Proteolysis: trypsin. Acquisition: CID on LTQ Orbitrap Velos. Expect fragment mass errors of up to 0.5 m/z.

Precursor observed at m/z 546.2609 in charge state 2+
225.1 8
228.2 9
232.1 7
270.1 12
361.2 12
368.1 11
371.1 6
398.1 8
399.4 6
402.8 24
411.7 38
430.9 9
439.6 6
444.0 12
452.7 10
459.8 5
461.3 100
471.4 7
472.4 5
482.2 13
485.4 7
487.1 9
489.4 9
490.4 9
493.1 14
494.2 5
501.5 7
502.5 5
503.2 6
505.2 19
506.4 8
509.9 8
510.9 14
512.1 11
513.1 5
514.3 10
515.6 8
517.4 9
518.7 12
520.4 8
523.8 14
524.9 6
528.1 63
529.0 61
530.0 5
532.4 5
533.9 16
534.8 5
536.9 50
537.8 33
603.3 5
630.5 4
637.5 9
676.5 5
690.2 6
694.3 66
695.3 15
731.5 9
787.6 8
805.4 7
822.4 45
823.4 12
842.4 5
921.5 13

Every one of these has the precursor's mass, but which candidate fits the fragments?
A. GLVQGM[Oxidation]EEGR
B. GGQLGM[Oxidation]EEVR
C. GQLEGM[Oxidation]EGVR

Choice A (GLVQGM[Oxidation]EEGR).

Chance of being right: 99%
What each peak is: 232.1 = y2; 270.1 = b3; 361.2 = y3; 411.7 = y7++; 461.3 = y8++; 490.4 = y4; 536.9 = p-H2O++; 694.3 = y6; 695.3 = y6 M+1; 731.5 = b7; 805.4 = y7-NH3; 822.4 = y7; 823.4 = y7 M+1; 842.4 = b8-H2O; 921.5 = y8